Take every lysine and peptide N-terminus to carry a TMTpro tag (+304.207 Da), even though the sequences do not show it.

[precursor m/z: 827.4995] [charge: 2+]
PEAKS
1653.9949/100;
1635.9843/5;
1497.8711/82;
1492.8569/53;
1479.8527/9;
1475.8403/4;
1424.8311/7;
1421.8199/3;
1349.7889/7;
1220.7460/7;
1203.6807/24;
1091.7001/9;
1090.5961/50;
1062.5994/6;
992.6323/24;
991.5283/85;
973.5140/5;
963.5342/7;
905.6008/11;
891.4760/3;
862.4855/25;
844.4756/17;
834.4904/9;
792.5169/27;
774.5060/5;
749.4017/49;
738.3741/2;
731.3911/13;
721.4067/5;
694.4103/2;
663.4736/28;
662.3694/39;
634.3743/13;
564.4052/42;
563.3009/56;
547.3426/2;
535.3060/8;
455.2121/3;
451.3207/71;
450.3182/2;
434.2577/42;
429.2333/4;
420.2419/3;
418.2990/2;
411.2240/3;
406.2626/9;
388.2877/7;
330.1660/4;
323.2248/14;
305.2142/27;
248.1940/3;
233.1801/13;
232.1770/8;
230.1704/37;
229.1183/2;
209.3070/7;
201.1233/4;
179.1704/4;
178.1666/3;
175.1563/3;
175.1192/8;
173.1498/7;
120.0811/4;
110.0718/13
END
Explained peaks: 451.3207 -> y1 +K | 564.4052 -> y2 +L | 663.4736 -> y3 +V | 792.5169 -> y4 +E | 905.6008 -> y5 +I | 992.6323 -> y6 +S | 1091.7001 -> y7 +V | 1220.7460 -> y8 +E | 434.2577 -> b1 +E | 563.3009 -> b2 +E | 662.3694 -> b3 +V | 749.4017 -> b4 +S | 862.4855 -> b5 +I | 991.5283 -> b6 +E | 1090.5961 -> b7 +V | 1203.6807 -> b8 +L | 774.5060 -> y4-H2O | 731.3911 -> b4-H2O | 844.4756 -> b5-H2O | 973.5140 -> b6-H2O | 406.2626 -> a1 | 535.3060 -> a2 | 634.3743 -> a3 | 721.4067 -> a4 | 834.4904 -> a5 | 963.5342 -> a6 | 1062.5994 -> a7 | 1653.9949 -> p | 201.1233 -> int(SI) | 229.1183 -> int(EV) | 330.1660 -> int(SIE) | 429.2333 -> int(EVSI) | 305.2142 -> cleaved tag
Best match: EEVSIEVLK
Confidence: 99%
Formula: C62[13C]14H130N12[15N]4O23
Calculated mass: 1652.9846 Da
Precursor error: -0.1 ppm
Matched intensity: 72%
Bond coverage: 8 of 8
Protein: Nuclear pore complex protein Nup107 (NUP107, P57740)
Protein positions: 566-574
Order not fixed by the main ion series: none

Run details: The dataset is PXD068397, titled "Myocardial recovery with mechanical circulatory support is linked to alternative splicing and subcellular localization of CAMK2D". Organism of origin: Homo sapiens. The enzyme used for digestion was trypsin. Instrument = Q Exactive HF-X. Multiply charged fragments may be listed at their singly charged m/z, since the data were charge-deconvoluted.